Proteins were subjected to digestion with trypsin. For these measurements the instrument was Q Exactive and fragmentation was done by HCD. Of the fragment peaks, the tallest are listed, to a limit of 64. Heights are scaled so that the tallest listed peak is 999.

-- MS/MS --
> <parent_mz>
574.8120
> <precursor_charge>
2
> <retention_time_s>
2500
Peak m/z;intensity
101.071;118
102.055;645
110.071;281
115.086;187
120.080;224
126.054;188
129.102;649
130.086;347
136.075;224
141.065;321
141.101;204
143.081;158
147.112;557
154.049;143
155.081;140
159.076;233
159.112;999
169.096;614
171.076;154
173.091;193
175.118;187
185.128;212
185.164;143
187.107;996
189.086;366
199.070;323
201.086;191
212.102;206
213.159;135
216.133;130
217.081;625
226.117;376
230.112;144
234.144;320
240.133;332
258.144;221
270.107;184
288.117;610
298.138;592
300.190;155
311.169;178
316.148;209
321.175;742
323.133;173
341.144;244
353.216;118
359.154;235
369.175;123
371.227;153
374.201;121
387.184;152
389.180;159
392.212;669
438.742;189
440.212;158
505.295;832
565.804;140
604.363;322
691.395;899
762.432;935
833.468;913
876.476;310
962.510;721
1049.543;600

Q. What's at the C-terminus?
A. K = lysine.

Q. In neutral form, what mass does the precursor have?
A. 1147.609 Da, from (m/z − 1.00728) × 2.

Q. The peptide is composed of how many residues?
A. The peptide has 12 residues.

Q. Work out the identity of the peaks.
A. 147.112 y1 | 234.144 y2 | 321.175 y3 | 392.212 y4 | 505.295 y5 | 604.363 y6 | 691.395 y7 | 762.432 y8 | 833.468 y9 | 962.510 y10 | 1049.543 y11 | 187.107 b2 | 316.148 b3 | 387.184 b4 | 129.102 y1-18 | 130.086 y1-17 | 216.133 y2-18 | 374.201 y4-18 | 169.096 b2-18 | 298.138 b3-18 | 369.175 b4-18 | 440.212 b5-18 | 159.112 a2 | 565.804 p-18^2+ | 115.086 internal AA-28 | 141.065 internal AS-18 | 143.081 internal AA | 159.076 internal AS | 173.091 internal EA-28 | 185.128 internal LA | 185.164 internal VL-28 | 189.086 internal SE-28 | 199.070 internal SE-18 | 201.086 internal EA | 212.102 internal AAS-18 | 213.159 internal VL | 217.081 internal SE | 230.112 internal AAS | 240.133 internal ASV-18 | 258.144 internal ASV | 270.107 internal SEA-18 | 288.117 internal SEA | 300.190 internal SVL | 359.154 internal SEAA | 371.227 internal ASVL | 102.055 imm. E

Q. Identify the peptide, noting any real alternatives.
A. VSEAASVLASSK
Probability correct: 0.99